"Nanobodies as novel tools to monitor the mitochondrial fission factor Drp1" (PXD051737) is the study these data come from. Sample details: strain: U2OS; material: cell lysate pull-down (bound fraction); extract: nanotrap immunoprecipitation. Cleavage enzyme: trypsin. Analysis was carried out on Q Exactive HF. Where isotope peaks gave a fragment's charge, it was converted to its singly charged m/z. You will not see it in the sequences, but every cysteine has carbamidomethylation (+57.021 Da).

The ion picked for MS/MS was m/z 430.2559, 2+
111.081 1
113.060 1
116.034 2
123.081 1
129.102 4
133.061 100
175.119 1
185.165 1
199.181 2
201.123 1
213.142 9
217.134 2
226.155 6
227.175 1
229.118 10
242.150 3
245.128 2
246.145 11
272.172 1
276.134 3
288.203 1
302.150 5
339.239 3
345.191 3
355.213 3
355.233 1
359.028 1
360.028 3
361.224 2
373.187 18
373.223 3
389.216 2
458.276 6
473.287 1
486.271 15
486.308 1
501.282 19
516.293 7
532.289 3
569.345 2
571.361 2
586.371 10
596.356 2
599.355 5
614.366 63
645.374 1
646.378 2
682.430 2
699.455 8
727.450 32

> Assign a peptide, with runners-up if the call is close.
#1 KPFGAILN: confident

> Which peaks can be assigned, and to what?
y1-NH3	116.034
y1	133.061
int. IL-CO	199.181
int. PF-CO	217.134
b2	226.155
int. IL	227.175
y2-NH3	229.118
int. GAI	242.150
int. PF	245.128
y2	246.145
int. FGA	276.134
int. PFG	302.150
b3-H2O	355.213
int. GAIL	355.233
int. PFGA	373.187
b3	373.223
int. FGAI	389.216
a5	473.287
int. PFGAI	486.271
b5	501.282
a6	586.371
b6-H2O	596.356
int. PFGAIL	599.355
b6	614.366
a7	699.455
b7	727.450